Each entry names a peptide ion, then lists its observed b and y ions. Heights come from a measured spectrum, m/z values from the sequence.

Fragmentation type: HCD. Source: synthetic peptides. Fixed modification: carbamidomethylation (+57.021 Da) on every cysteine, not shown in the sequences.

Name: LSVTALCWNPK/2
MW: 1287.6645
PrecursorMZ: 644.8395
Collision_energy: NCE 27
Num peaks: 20
147.1128 2 y1
201.1234 31 b2
244.1656 20 y2
300.1918 4 b3
358.2085 15 y3
401.2395 12 b4
444.7234 3 y7^2
472.2766 7 b5
495.2473 9 y8^2
544.2878 14 y4
544.7815 11 y9^2
585.3607 2 b6
588.2975 2 y10^2
704.3185 53 y5
745.3913 2 b7
817.4025 66 y6
888.4396 66 y7
989.4873 100 y8
1088.5558 24 y9
1175.5878 16 y10

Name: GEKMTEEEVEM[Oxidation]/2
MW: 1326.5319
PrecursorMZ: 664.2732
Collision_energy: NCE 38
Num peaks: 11
166.0532 100 y1
187.0713 5 b2
295.0958 20 y2
315.1663 6 b3
394.1642 5 y3
446.2068 15 b4
547.2545 7 b5
676.2971 6 b6
805.3397 5 b7
934.3823 8 b8
1033.4507 2 b9

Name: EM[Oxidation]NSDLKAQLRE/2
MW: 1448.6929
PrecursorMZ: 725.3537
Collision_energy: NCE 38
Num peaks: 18
148.0604 4 y1
277.0853 14 b2
304.1616 11 y2
372.7218 6 y6^2
391.1282 3 b3
417.2456 17 y3
429.2638 10 y7^2
486.7773 4 y8^2
530.2933 8 y9^2
545.3042 32 y4
587.3148 7 y10^2
616.3413 100 y5
660.8325 3 y11^2
744.4363 58 y6
857.5203 49 y7
972.5472 29 y8
1059.5793 22 y9
1173.6222 24 y10

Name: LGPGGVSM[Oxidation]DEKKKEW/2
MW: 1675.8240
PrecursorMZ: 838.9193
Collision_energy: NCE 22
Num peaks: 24
325.1870 1 b4
334.1397 4 y2
382.2085 4 b5
462.2347 18 y3
481.2769 12 b6
590.3297 10 y4
608.3055 2 b12^2
672.3530 56 b13^2
676.8294 3 y11^2
715.3444 2 b8
718.4246 7 y5
736.8743 100 b14^2
753.8665 83 y13^2
782.3772 24 y14^2
847.4672 9 y6
959.4139 5 b10
962.4942 2 y7
1087.5088 5 b11
1109.5295 2 y8
1196.5616 11 y9
1215.6038 9 b12
1295.6300 1 y10
1343.6987 3 b13
1409.6730 2 y12